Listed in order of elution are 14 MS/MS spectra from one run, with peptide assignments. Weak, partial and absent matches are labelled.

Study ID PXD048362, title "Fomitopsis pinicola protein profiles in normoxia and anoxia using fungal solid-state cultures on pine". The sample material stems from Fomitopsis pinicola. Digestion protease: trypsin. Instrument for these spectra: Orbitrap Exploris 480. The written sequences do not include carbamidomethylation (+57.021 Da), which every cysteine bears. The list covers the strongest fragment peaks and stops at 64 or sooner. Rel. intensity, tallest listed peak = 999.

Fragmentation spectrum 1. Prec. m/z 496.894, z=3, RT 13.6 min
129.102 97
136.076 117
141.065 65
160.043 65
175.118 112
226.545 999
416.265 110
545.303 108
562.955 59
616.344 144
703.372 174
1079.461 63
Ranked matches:
* ICHNCTSAELQR [90%]
Calculated monoisotopic mass: 1487.6609 Da; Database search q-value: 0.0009
Fragment assignments: 175.118 [y1], 416.265 [y3], 545.303 [y4], 616.344 [y5], 703.372 [y6]

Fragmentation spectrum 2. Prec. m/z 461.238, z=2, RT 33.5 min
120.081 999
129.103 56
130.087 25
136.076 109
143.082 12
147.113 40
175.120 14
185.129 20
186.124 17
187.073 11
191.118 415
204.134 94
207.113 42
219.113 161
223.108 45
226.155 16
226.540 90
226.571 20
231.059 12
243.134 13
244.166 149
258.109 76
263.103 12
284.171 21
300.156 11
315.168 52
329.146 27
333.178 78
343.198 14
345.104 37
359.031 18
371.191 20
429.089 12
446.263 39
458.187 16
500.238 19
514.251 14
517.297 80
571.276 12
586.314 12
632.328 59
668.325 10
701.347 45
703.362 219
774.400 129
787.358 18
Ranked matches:
* FAADALEGK [99%]
Calculated monoisotopic mass: 920.4603 Da; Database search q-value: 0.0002
Fragment assignments: 120.081 [imm. F], 129.103 [y1-H2O], 130.087 [y1-NH3], 143.082 [internal AA], 147.113 [y1], 185.129 [internal AL], 186.124 [y2-H2O], 187.073 [internal AD], 191.118 [a2], 204.134 [y2], 219.113 [b2], 243.134 [internal LE], 258.109 [internal AAD], 300.156 [internal DAL], 315.168 [y3-H2O], 329.146 [internal AADA], 333.178 [y3], 371.191 [internal ADAL], 446.263 [y4], 517.297 [y5], 632.328 [y6], 703.362 [y7], 774.400 [y8]

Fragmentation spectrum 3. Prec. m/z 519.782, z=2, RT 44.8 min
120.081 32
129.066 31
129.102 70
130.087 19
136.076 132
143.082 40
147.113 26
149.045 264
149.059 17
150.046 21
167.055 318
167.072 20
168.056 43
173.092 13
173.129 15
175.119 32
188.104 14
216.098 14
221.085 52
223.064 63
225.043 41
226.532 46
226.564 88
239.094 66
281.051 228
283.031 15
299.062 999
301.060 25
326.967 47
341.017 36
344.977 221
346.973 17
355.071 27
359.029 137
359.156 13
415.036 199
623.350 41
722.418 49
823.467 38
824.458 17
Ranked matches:
* NTTVSTFLR [90%]
Calculated monoisotopic mass: 1037.5506 Da; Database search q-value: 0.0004
Fragment assignments: 120.081 [imm. F], 175.119 [y1], 188.104 [a2], 216.098 [b2], 623.350 [y5], 722.418 [y6], 823.467 [y7]

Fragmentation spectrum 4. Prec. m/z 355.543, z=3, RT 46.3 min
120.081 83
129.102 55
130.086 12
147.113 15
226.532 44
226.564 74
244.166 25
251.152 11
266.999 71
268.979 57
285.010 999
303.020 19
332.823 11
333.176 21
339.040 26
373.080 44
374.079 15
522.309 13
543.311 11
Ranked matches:
* FFKVPLADK [90%]
Calculated monoisotopic mass: 1063.6066 Da; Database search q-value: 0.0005
Fragment assignments: 120.081 [imm. F], 129.102 [y1-H2O], 130.086 [y1-NH3], 147.113 [y1], 333.176 [y3], 522.309 [b4], 543.311 [y5]

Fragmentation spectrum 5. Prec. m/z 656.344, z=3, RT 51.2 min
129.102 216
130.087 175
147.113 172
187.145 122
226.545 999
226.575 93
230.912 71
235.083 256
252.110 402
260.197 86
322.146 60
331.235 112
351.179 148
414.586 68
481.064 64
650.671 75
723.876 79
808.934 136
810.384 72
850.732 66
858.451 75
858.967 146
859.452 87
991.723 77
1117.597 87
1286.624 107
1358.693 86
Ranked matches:
* NHVGLSEIITDRDADALK [90%]
Calculated monoisotopic mass: 1966.0120 Da; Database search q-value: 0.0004
Fragment assignments: 129.102 [y1-H2O], 130.087 [y1-NH3], 147.113 [y1], 235.083 [b2-NH3], 252.110 [b2], 260.197 [y2], 331.235 [y3], 351.179 [b3], 650.671 [precursor-NH3(3+)], 723.876 [y13(2+)], 808.934 [y15(2+)], 810.384 [b15-NH3(2+)], 1117.597 [y10]

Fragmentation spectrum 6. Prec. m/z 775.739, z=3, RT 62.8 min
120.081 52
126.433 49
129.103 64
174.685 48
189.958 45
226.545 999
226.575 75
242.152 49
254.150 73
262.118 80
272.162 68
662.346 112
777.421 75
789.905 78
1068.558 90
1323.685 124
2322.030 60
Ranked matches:
* LASIFAGSPSAPGTPVHSIQTMR [60%]
* something else [40%]
Fragment assignments: 120.081 [imm. F], 254.150 [b3-H2O], 272.162 [b3], 662.346 [y12(2+)], 789.905 [y15(2+)], 1068.558 [y9], 1323.685 [y12]

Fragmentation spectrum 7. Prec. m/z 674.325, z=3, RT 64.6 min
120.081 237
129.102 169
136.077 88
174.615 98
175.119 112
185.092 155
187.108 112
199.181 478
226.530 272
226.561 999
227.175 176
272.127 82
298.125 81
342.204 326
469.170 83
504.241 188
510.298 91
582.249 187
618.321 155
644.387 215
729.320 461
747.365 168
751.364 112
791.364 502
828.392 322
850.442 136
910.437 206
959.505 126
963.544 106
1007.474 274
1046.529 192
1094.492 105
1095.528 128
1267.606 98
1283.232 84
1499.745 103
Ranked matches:
* HDTDLFVVSPYETNVER [99%]
Calculated monoisotopic mass: 2019.9538 Da; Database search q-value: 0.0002
Fragment assignments: 120.081 [imm. F], 136.077 [imm. Y], 175.119 [y1], 469.170 [b4], 504.241 [y8(2+)], 582.249 [b5], 618.321 [y5], 729.320 [b6], 747.365 [y6], 828.392 [b7], 910.437 [y7], 1007.474 [y8], 1094.492 [y9]

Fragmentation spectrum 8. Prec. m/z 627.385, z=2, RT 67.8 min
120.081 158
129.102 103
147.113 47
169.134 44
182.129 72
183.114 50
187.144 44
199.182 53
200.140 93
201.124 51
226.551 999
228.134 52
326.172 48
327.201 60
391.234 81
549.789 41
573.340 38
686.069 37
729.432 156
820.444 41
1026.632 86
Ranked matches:
* QVVVVPVAAPFK [90%]
Calculated monoisotopic mass: 1252.7543 Da; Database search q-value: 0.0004
Fragment assignments: 120.081 [imm. F], 129.102 [y1-H2O], 147.113 [y1], 200.140 [a2], 228.134 [b2], 327.201 [b3], 391.234 [y3], 729.432 [y7], 1026.632 [y10]

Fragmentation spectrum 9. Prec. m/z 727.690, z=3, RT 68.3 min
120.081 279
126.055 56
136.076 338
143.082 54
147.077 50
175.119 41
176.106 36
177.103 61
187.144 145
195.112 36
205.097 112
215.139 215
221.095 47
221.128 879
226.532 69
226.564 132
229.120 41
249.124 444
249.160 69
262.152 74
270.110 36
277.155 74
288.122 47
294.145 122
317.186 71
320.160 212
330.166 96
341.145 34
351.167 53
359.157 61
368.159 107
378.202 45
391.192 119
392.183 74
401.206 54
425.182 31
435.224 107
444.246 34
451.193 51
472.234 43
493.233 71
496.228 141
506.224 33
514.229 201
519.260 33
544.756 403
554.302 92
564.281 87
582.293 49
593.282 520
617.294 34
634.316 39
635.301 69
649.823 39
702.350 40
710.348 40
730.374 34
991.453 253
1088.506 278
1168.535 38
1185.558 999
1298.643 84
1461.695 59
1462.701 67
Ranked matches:
* TFAATDIYLPPPMEKDESR [99%]
Calculated monoisotopic mass: 2180.0460 Da; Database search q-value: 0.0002
Fragment assignments: 120.081 [imm. F], 136.076 [imm. Y], 143.082 [internal AA], 175.119 [y1], 195.112 [internal PP], 221.128 [a2], 229.120 [internal DI], 249.124 [b2], 249.160 [internal IY-CO], 262.152 [y2], 277.155 [internal IY], 320.160 [b3], 330.166 [internal TDI], 359.157 [internal AATD], 392.183 [internal DIY], 401.206 [internal ATDI], 493.233 [internal TDIY], 496.228 [y8(2+)], 506.224 [y4], 544.756 [y9(2+)], 593.282 [y10(2+)], 617.294 [y5-NH3], 634.316 [y5], 649.823 [y11(2+)], 702.350 [b7-H2O], 991.453 [y8], 1088.506 [y9], 1168.535 [y10-NH3], 1185.558 [y10], 1298.643 [y11], 1461.695 [y12], 1462.701 [y12 M+1]

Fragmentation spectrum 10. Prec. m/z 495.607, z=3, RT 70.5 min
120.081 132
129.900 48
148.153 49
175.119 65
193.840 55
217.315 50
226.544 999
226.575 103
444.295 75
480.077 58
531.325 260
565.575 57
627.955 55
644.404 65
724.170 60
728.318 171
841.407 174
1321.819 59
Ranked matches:
* DTRPEELLSGVLR [65%]
* DTRPEEILSGVLR [20%]
Fragment assignments for the leading candidate: 175.119 [y1], 444.295 [y4], 531.325 [y5], 644.404 [y6], 728.318 [b6], 841.407 [b7]

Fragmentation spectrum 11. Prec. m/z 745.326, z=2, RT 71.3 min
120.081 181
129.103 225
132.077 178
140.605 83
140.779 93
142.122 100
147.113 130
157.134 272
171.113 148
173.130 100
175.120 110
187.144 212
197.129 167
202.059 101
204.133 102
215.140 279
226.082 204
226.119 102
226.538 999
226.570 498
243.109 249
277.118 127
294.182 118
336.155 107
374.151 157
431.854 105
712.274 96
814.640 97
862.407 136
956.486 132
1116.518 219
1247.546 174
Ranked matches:
* NQMCGEFSEIFK [90%]
Calculated monoisotopic mass: 1488.6377 Da; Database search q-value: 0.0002
Fragment assignments: 120.081 [imm. F], 129.103 [y1-H2O], 147.113 [y1], 226.082 [b2-NH3], 243.109 [b2], 294.182 [y2], 374.151 [b3], 1247.546 [y10]

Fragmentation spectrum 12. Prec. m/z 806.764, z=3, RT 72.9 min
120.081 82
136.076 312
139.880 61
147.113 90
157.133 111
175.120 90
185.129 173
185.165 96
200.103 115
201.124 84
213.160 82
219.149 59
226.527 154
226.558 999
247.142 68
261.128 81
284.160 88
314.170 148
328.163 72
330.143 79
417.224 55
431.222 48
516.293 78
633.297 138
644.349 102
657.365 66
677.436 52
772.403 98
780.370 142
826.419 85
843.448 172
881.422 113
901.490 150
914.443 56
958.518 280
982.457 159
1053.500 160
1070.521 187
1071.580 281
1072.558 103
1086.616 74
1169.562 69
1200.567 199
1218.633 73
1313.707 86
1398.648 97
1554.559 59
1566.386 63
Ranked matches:
* IVEPYRVVEVEYVAQQVGQGR [90%]
Calculated monoisotopic mass: 2417.2703 Da; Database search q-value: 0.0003
Fragment assignments: 136.076 [imm. Y], 175.120 [y1], 185.165 [a2], 213.160 [b2], 314.170 [y6-NH3(2+)], 328.163 [internal AQQ], 417.224 [y4], 516.293 [y5], 644.349 [y6], 657.365 [b11(2+)], 772.403 [y7], 826.419 [y8-NH3], 843.448 [y8], 1313.707 [b11]
Further peaks fit a co-eluting peptide: ALEVFATTFGGSAEGR (2+, m/z 806.90): 185.129 [b2], 633.297 [y7], 780.370 [y8], 1053.500 [y11], 1200.567 [y12]

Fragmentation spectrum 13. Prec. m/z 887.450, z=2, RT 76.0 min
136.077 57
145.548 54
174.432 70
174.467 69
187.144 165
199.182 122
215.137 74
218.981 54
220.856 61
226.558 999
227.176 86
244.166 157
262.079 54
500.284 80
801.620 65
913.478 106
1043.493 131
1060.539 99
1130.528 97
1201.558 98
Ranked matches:
* TIAGANWFQDAVAANPK [90%]
Calculated monoisotopic mass: 1772.8846 Da; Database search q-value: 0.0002
Fragment assignments: 187.144 [a2], 215.137 [b2], 244.166 [y2], 500.284 [y5], 913.478 [y9], 1060.539 [y10]

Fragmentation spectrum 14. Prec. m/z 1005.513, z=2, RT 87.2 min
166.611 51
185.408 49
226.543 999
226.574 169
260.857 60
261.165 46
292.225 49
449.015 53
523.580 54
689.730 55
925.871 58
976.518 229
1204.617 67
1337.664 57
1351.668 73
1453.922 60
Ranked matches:
* SSGVSIQFEVPNTGELFAK [60%]
* something else [40%]
Fragment assignments: 976.518 [y9], 1204.617 [y11], 1351.668 [y12]